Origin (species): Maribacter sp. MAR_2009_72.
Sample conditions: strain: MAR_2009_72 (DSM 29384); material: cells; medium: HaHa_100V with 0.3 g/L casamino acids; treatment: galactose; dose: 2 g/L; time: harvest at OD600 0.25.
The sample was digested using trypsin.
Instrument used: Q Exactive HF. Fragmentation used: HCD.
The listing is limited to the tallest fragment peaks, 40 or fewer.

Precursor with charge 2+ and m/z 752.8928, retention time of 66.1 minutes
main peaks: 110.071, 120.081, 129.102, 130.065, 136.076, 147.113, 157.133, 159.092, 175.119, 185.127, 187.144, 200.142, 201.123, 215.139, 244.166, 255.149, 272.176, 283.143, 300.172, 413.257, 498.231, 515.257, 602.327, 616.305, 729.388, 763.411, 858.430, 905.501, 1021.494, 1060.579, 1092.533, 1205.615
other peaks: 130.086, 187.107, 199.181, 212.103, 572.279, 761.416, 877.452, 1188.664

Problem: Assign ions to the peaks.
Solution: {"175.119": "y1", "515.257": "y5", "616.305": "y6", "729.388": "y7", "858.430": "y8", "1021.494": "y9", "1092.533": "y10", "1205.615": "y11", "300.172": "b2", "413.257": "b3", "498.231": "y5-NH3", "272.176": "a2", "157.133": "IA-CO internal", "185.127": "IA internal", "187.144": "LT-CO internal", "212.103": "PGG internal", "215.139": "LT internal", "136.076": "imm(Y)", "159.092": "imm(W)"}

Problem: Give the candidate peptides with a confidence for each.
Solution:
  WLIAYELTPGGER - 0.99

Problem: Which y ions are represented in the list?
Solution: y1, y5, y6, y7, y8, y9, y10 and y11.